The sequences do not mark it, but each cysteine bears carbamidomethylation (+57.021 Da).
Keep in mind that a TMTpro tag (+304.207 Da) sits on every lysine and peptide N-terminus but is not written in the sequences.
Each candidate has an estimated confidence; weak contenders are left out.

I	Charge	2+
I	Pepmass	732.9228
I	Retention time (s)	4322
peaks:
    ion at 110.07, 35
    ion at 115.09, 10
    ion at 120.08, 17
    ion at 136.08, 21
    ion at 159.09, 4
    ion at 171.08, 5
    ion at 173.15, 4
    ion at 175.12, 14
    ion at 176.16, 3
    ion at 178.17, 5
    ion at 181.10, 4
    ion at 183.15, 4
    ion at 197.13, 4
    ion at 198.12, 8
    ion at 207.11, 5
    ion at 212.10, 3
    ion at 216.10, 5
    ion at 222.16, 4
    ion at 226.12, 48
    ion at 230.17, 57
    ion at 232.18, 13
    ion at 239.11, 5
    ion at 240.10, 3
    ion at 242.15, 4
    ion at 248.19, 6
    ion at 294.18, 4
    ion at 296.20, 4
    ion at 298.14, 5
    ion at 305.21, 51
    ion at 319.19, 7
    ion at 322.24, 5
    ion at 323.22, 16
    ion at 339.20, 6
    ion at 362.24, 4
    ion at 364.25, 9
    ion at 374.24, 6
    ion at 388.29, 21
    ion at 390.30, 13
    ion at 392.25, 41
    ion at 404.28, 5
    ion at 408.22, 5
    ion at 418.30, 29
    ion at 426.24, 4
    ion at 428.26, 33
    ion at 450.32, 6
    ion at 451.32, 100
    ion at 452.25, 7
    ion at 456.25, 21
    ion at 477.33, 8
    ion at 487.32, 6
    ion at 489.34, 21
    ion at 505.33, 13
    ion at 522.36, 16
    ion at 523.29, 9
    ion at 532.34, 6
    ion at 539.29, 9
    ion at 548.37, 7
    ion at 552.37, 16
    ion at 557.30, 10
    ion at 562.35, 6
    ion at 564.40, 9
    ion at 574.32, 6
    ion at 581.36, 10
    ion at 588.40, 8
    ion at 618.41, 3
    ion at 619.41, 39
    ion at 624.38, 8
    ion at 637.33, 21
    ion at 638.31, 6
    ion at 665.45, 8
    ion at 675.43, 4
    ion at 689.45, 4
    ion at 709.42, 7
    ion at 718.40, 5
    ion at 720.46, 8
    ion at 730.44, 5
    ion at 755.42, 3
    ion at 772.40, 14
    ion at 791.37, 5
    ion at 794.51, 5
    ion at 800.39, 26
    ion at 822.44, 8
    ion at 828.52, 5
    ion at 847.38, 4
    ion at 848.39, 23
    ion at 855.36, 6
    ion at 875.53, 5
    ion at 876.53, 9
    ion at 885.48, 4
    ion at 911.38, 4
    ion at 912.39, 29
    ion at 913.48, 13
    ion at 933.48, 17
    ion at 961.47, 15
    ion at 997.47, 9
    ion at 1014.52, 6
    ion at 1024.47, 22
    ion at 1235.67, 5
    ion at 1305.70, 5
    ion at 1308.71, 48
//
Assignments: [(451.32, "y1"), (552.37, "y2"), (665.45, "y3"), (828.52, "y4"), (452.25, "b1"), (637.33, "b3"), (800.39, "b4"), (913.48, "b5"), (1014.52, "b6"), (772.40, "a4"), (885.48, "a5"), (136.08, "imm. Y"), (305.21, "intact tag")]
Best candidate: M[+15.9949]NAYLTK
Match probability: 0.95
Molecular formula: C53[13C]14H111N11[15N]4O18S; Theoretical neutral mass: 1463.8303 Da; Error: +0.5 ppm; Matched intensity: 23%; Backbone bonds with an ion: 5 of 6; Neutral mass: 1463.831 Da
Apparently also in the isolation window: M[+15.9949]ADCGGLPQISQPAK (3+), giving y2 522.36, b2 523.29, y3 619.41, b3 638.31, b5 855.36, b6 912.39

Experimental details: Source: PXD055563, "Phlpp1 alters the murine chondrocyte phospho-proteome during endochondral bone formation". The sample originates from Mus musculus. Sample details: material: chondrocytes; extract: total protein (unenriched); fraction: 04. Proteins were cut into peptides with trypsin. Which instrument? Orbitrap Fusion Lumos.